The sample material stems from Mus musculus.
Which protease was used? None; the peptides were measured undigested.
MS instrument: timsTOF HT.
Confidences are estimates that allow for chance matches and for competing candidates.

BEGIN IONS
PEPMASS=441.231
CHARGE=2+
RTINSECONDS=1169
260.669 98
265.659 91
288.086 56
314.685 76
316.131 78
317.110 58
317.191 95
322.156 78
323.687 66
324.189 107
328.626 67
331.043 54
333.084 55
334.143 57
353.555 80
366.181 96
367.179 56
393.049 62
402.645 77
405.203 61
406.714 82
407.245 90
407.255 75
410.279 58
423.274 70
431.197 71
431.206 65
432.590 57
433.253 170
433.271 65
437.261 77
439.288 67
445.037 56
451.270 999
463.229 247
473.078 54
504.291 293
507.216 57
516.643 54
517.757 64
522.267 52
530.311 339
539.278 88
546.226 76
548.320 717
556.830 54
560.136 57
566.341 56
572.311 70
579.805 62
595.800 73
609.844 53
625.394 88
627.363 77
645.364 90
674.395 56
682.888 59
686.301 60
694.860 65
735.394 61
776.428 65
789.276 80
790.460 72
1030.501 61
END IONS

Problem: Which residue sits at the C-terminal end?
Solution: The residue is serine (S).

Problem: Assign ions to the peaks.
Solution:
ion	m/z
b5-H2O^2	265.659
y3-H2O	316.131
y3	334.143
a4	423.274
y4	431.197
b4-H2O	433.253
b4	451.270
b5-H2O	530.311
b5	548.320
b6-H2O	627.363
b6	645.364
b7	776.428

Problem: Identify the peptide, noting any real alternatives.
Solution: LHVTPPMS, 0.95